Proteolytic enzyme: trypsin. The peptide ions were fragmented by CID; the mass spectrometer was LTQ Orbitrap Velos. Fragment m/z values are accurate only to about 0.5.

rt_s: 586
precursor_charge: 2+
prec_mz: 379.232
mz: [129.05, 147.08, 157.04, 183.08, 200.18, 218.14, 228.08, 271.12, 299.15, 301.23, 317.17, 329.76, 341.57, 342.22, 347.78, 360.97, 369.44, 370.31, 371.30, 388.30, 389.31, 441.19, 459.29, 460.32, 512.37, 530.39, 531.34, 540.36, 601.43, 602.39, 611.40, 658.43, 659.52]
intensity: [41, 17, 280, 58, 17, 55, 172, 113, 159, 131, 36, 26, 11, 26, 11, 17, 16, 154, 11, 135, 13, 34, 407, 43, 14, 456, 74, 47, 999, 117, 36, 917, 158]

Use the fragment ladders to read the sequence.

At charge 2+, a precursor m/z of 379.232 gives a neutral mass of 756.449 Da.

Reading from the C-terminal end, the y series starts at water plus a proton (19.018):
y2 218.14: +199.12 = possibly A + K/Q (order not shown)
y3 317.17: +99.03 = V
y4 388.30: +71.13 = A
y5 459.29: +70.99 = A
y6 530.39: +71.10 = A
y7 601.43: +71.04 = A
y8 658.43: +57.00 = G
Final y -> MH+: 99.03 = V

b ladder, starting at 1.007 for a proton, read from the N-terminus:
b? 157.04: +156.03 = possibly R, or G + V (order not shown)
b? 228.08: +71.04 = A
b? 299.15: +71.07 = A
b? 441.19: +142.04 = a mass that would fit A + A
b? 540.36: +99.17 = V
b? 611.40: +71.04 = A
Remainder from the last b ion to MH+ minus water: 128.05 = K/Q

We match the spectrum to VGAAAAVAK, calculated mass 756.449 Da. Telling K from Q takes more than these masses.

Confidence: very strong, 99%
Identified fragments: y2 = 218.14, y3 = 317.17, y4 = 388.30, y5 = 459.29, y6 = 530.39, y7 = 601.43, y7++ = 301.23, y8 = 658.43, y8++ = 329.76, b2 = 157.04, b3 = 228.08, b4 = 299.15, b6 = 441.19, b7 = 540.36, b8 = 611.40, a5 = 342.22, y4 isotope = 389.31, y5 isotope = 460.32, y6 isotope = 531.34, y7 isotope = 602.39, y8 isotope = 659.52